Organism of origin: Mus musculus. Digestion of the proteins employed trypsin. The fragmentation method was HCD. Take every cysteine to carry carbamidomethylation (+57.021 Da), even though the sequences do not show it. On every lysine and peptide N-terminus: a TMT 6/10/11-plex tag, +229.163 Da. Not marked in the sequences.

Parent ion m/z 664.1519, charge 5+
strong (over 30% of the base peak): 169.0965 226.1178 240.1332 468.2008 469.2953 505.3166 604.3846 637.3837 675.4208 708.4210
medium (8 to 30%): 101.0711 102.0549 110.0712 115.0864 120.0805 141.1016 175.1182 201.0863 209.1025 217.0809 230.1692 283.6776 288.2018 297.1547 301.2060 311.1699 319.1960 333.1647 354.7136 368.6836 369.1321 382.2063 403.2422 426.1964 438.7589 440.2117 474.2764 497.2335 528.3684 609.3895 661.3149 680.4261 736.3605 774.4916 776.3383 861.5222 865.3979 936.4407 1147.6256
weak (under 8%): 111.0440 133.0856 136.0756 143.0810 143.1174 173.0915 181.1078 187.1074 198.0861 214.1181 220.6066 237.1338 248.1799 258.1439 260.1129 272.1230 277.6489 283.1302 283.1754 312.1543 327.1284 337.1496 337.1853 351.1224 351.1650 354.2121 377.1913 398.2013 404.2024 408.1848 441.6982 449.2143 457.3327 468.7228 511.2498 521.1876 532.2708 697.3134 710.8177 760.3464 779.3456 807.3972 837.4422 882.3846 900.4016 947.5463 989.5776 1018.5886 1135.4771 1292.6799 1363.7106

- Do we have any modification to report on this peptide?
  None.

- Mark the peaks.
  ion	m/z
b6	708.4210
y4	675.4208
y2	505.3166
b3	469.2953
b5	637.3837
internal APA	240.1332
y3	604.3846
internal PAAAE	440.2117
internal APAA	311.1699
b11	1147.6256
immonium E	102.0549
cleaved tag	230.1692
internal AEPQ	426.1964
y6	861.5222
a6	680.4261
internal PQAEA	497.2335
b1	301.2060
internal PAAAA	382.2063
internal PQA	297.1547
immonium Q	101.0711
y5	774.4916
internal AVK	528.3684
a5	609.3895
y7	989.5776
internal AAE	272.1230
y15^2+	837.4422
internal AAA	214.1181
y10	1292.6799
b10	1018.5886
y11	1363.7106
internal PAPA	337.1853
b9	947.5463
internal SVA	258.1439

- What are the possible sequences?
  APAPAAPAAAEPQAEAPAAAASSEQSVAVKE
Confidence: 0.99